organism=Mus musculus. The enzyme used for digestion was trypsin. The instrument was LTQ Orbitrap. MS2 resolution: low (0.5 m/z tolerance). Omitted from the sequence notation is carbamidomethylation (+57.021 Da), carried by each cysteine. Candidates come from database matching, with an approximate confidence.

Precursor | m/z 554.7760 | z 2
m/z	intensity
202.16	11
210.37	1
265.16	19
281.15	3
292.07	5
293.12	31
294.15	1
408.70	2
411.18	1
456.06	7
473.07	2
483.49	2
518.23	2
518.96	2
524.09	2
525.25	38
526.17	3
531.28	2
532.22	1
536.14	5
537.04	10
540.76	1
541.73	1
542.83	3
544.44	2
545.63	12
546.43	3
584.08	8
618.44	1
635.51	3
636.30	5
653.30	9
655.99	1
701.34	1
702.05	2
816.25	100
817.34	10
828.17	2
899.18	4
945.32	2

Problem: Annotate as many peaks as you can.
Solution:
  281.15 y3 +AGK(+6.02)
  525.25 y5 +PF
  653.30 y6 +Q
  816.25 y7 +Y
  408.70 y7 2+
  945.32 y8 +E
  293.12 b2 +YE
  456.06 b3 +Y
  584.08 b4 +Q
  828.17 b6 +PF
  899.18 b7 +A
  636.30 y6-NH3
  265.16 a2
  545.63 parent-H2O 2+
  526.17 y5 isotope
  817.34 y7 isotope

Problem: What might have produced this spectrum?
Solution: YEYQPFAGK(+6.02)
Confidence: confident

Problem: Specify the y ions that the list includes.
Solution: y3, y5, y6, y7 and y8.

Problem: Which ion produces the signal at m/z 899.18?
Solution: What appears at m/z 899.18 is b7, namely the first 7 residues (YEYQPFA), charge 1+.

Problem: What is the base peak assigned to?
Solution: m/z 816.25 is assigned as y7, that is, the last 7 residues (YQPFAGK), charge 1+.